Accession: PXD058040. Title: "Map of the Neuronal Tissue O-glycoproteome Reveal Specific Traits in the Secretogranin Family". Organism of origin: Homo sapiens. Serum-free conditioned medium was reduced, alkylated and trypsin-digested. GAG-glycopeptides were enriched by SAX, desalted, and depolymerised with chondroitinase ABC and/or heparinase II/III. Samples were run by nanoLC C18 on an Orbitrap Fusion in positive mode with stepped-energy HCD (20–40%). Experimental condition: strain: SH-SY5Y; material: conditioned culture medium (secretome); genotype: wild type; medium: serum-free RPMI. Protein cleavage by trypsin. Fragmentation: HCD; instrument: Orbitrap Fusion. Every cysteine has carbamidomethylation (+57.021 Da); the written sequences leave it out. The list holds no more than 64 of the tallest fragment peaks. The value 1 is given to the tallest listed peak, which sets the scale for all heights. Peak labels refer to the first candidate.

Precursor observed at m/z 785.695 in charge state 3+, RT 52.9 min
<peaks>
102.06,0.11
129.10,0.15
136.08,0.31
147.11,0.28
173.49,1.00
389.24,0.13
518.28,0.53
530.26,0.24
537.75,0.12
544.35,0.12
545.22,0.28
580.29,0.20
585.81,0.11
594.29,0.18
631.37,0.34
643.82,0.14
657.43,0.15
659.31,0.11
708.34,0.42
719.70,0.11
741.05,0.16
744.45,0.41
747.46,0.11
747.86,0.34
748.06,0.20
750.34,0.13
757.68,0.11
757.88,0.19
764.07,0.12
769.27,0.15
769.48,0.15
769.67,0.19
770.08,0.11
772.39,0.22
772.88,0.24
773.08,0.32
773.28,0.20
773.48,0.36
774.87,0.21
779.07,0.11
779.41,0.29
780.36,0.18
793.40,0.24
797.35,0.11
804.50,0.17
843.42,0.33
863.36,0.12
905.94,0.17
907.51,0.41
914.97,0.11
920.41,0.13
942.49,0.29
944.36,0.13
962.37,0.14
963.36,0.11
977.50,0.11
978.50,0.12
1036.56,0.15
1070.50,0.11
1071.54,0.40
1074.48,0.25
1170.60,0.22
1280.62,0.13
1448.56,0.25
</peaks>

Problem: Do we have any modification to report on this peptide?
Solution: Modifications to report: none.

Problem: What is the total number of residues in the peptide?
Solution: It has 20 residues.

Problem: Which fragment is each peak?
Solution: 147.11 = y1 +K; 389.24 = y3 +LE; 518.28 = y4 +E; 631.37 = y5 +I; 744.45 = y6 +L; 907.51 = y7 +Y; 1036.56 = y8 +E; 1280.62 = y10 +DE; 545.22 = b5; 962.37 = b9; 1448.56 = b13; 129.10 = y1-H2O; 944.36 = b9-H2O; 102.06 = Imm-E; 136.08 = Imm-Y

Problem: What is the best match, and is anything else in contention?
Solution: SNEDVNSSELDEEYLIELEK (0.99)

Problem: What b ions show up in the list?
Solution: b5, b9 and b13.